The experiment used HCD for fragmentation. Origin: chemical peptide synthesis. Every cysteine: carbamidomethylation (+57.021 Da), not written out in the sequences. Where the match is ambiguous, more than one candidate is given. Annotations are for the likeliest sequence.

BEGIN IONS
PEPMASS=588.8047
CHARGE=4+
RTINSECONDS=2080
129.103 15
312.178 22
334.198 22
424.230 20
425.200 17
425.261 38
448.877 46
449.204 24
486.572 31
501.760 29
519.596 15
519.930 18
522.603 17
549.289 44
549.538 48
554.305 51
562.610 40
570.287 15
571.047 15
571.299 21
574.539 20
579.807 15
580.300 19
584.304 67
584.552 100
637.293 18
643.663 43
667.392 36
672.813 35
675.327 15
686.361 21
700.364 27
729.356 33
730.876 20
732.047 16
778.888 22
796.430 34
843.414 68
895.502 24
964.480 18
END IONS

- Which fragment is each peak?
  312.178 -> y2 | 334.198 -> y5^2 | 424.230 -> b4 | 425.200 -> b11^3 | 425.261 -> y3 | 448.877 -> b12^3 | 486.572 -> b13^3 | 519.596 -> b14^3 | 519.930 -> b14^3+i | 549.289 -> y18^4 | 549.538 -> y18^4+i | 554.305 -> y4 | 562.610 -> b15^3 | 571.047 -> y19^4 | 571.299 -> y19^4+i | 584.304 -> p-H2O^4 | 584.552 -> p-NH3^4 | 637.293 -> b11^2 | 643.663 -> y16^3 | 667.392 -> y5 | 672.813 -> b12^2 | 686.361 -> y17^3 | 729.356 -> b13^2 | 730.876 -> y12^2 | 732.047 -> y18^3 | 778.888 -> b14^2 | 796.430 -> y6 | 843.414 -> b15^2 | 895.502 -> y7 | 964.480 -> b17^2

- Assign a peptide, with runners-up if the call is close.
  ASHKPEELDEHALVELELHR [high, 99%]